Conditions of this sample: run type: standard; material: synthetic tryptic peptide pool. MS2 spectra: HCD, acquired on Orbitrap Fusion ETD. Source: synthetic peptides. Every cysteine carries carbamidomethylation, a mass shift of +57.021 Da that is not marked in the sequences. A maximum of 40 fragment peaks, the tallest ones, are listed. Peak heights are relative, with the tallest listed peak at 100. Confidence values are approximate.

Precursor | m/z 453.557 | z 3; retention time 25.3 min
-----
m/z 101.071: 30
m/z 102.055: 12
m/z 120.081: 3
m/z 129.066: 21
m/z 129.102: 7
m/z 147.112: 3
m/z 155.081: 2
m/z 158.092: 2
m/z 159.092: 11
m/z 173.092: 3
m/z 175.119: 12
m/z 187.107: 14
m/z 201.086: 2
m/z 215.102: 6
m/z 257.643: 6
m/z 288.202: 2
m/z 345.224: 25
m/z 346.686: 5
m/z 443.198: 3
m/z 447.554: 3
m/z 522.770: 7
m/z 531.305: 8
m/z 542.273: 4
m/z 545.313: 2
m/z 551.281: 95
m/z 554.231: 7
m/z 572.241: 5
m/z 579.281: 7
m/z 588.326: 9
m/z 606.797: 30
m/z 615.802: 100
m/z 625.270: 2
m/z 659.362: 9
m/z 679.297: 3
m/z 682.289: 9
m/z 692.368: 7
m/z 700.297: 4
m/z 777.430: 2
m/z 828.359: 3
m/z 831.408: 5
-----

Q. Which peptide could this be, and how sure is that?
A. {"GAEGGRGDAGWGLR": 0.99}

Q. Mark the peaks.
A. 175.119 -> y1; 288.202 -> y2; 345.224 -> y3; 531.305 -> y4; 588.326 -> y5; 659.362 -> y6; 831.408 -> y8; 522.770 -> y10(2+); 551.281 -> y11(2+); 615.802 -> y12(2+); 129.066 -> b2; 700.297 -> b8; 828.359 -> b10; 158.092 -> y1-17; 257.643 -> y4-17(2+); 542.273 -> y11-18(2+); 606.797 -> y12-18(2+); 682.289 -> b8-18; 101.071 -> a2; 447.554 -> precursor-18(3+); 173.092 -> int. AE-28; 201.086 -> int. AE; 102.055 -> imm. E; 159.092 -> imm. W

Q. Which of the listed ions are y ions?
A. y1, y2, y3, y4, y5, y6, y8, y10, y11 and y12.